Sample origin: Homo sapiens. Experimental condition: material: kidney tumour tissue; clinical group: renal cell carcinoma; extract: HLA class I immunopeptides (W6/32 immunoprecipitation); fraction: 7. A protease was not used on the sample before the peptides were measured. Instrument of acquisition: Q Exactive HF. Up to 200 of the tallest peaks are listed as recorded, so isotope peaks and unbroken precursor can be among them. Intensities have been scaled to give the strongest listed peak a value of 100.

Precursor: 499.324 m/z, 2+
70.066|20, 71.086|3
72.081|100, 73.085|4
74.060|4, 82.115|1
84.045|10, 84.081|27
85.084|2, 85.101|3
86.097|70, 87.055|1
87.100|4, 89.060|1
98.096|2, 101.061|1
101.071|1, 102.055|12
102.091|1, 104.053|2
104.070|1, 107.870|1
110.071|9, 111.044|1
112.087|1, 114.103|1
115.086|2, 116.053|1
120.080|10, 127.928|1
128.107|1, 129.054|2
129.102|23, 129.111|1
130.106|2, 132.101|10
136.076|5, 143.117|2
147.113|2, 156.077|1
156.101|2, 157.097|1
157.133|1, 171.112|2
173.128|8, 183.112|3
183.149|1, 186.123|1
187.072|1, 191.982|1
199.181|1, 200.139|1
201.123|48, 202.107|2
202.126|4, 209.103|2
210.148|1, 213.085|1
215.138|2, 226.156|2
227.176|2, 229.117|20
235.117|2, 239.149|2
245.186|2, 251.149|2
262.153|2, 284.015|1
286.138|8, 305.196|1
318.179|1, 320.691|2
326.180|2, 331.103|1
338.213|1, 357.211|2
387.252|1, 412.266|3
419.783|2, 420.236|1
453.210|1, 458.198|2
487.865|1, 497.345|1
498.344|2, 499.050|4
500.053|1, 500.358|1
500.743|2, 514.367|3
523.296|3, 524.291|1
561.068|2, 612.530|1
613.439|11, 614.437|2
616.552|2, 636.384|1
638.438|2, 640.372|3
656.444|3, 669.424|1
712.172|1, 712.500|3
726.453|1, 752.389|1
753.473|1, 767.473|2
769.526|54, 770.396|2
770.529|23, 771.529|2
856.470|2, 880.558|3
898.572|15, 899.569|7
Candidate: VEGVVRILL
How sure: confident
Alternative assignments: none found
Monoisotopic mass: 996.6332 Da; Matched intensity: 68%; Backbone bonds with an ion: 8 of 8; Observed mass: 996.633 Da; Residues the ladder does not order: none
Peak annotations: 72.081 -> imm V, 86.097 -> imm L/I, 769.526 -> y7, 201.123 -> a2, 129.102 -> internal GV-CO, 770.529 -> y7 13C, 229.117 -> b2, 898.572 -> y8, 102.055 -> imm E, 613.439 -> y5, 132.101 -> y1, 84.045 -> imm E-H2O, 286.138 -> b3, 899.569 -> y8 13C, 73.085 -> imm V 13C, 87.100 -> imm L/I 13C, 202.126 -> a2 13C, 880.558 -> y8-H2O, 412.266 -> internal GVVR, 514.367 -> y4, 712.500 -> y6, 640.372 -> b6, 614.437 -> y5 13C, 245.186 -> y2, 227.176 -> y2-H2O, 320.691 -> b6²⁺, 771.529 -> y7 13C2, 130.106 -> internal GV-CO 13C, 187.072 -> internal EG, 497.345 -> y4-NH3, 157.097 -> internal GV, 112.087 -> imm R-NH3